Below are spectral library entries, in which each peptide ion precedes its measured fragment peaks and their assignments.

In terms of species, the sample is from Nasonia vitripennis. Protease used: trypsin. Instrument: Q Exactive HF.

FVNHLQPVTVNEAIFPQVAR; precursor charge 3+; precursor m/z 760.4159
157.133 73 internal-AI-CO
159.091 71
169.097 120
169.133 144 internal-PV-CO
173.129 71 internal-VT-CO
175.119 162 y1
183.149 73
185.128 70 internal-AI
185.164 81
197.128 100 internal-PV
201.123 141 internal-VT
214.118 69 internal-VN
226.081 69 internal-NE-H2O
226.119 67 internal-QP
240.134 95
244.092 172 internal-NE
280.165 117 internal-PVT-H2O
285.671 136 y5 2+
298.175 76 internal-PVT
300.156 98
315.130 138 internal-NEA
431.195 70
509.777 83 b9-H2O 2+
518.781 109 b9 2+
544.281 72
553.309 74 y5-NH3
559.310 73 b10-H2O 2+
570.335 850 y5
611.328 188 b5
616.320 94
640.330 115 internal-PVTVNE
653.327 91
689.859 191 b12 2+
711.377 100
717.402 999 y6
722.353 67
725.376 72 b13 2+
739.387 706 b6
752.390 98
772.411 150
779.390 93
830.488 649 y7
866.422 260
871.476 68
901.525 482 y8
935.509 224 b8
938.476 72
979.506 249
1018.544 194 b9-H2O
1030.571 137 y9
1034.472 82
1036.554 101 b9
1037.558 103 b9 13C
1092.591 91
1117.619 79 b10-H2O
1118.572 90
1119.555 85
1121.571 81
1135.633 115 b10
1136.621 74
1144.609 260 y10
1243.712 76
1338.653 77
1449.738 88 b13
Estimated confidence: confident

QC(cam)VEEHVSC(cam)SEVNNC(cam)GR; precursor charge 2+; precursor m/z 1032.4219
175.118 17 y1
229.118 20 internal-VE
232.140 24 y2
259.092 14 internal-EE
272.069 30 b2-NH3
289.095 45 b2
370.153 20 b3-H2O
371.138 45 b3-NH3
388.163 26 b3
392.169 20 y3
499.195 26 b4-H2O
500.183 27 b4-NH3
506.213 31 y4
517.205 23 b4
620.256 83 y5
628.240 31 b5-H2O
646.251 23 b5
709.797 75 y12 2+
719.322 66 y6
738.288 32
755.318 24
765.296 42 b6-H2O
766.284 137 b6-NH3
774.319 31 y13 2+
783.307 88 b6
837.360 24
838.840 29 y14 2+
848.365 39 y7
854.377 35 a7
864.366 23 b7-H2O
865.347 106 b7-NH3
882.373 82 b7
888.373 26 y15 2+
922.469 15
935.397 66 y8
952.385 23 b8-NH3
968.399 38
968.886 20
978.407 25
1006.394 13
1013.521 13
1014.423 20
1014.901 103
1023.414 396 p-H2O 2+
1023.908 999 p-NH3 2+
1095.430 91 y9
1112.412 15 b9-NH3
1165.450 23
1182.460 465 y10
1281.527 195 y11
1328.488 22 b11-NH3
1418.585 179 y12
1427.552 19 b12-NH3
1519.755 14
1547.626 73 y13
1676.658 54 y14
1775.761 27
1776.738 22
Estimated confidence: confident

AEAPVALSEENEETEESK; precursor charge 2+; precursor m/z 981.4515
138.055 247
147.112 74 y1
168.065 147
169.134 248 internal-PV-CO
173.091 34 a2
175.118 80
186.076 83
197.128 164 internal-PV
201.087 191 b2
204.087 293
209.139 105
234.145 139 y2
237.133 74
268.165 412 internal-APV
272.123 163 b3
326.133 91
339.201 109 internal-APVA
353.253 108
358.207 71
366.140 80
369.175 68 b4
381.248 129 internal-PVAL
450.232 34 b5-H2O
452.285 37
468.243 121 b5
492.228 72 y4
522.297 86
539.281 178 b6
581.327 79
593.275 85 y5
652.364 140 b7
722.320 76 y6
758.374 40
766.373 70
836.876 73 y15-H2O 2+
845.885 342 y15 2+
848.464 68
851.356 38 y7
881.401 76 y16 2+
882.416 83
938.421 35
962.506 37
963.469 87
964.413 35
965.399 137 y8
972.946 38
1079.501 66
1094.447 183 y9
1205.479 34 y10-H2O
1223.489 226 y10
1293.506 70 y11-NH3
1304.707 151
1310.521 999 y11
1347.711 88
1423.603 447 y12
1433.603 63
1450.745 71
1494.639 445 y13
1593.698 108 y14
1603.737 36
1690.741 159 y15
1691.770 117
1692.743 34
1724.797 37
Estimated confidence: fairly confident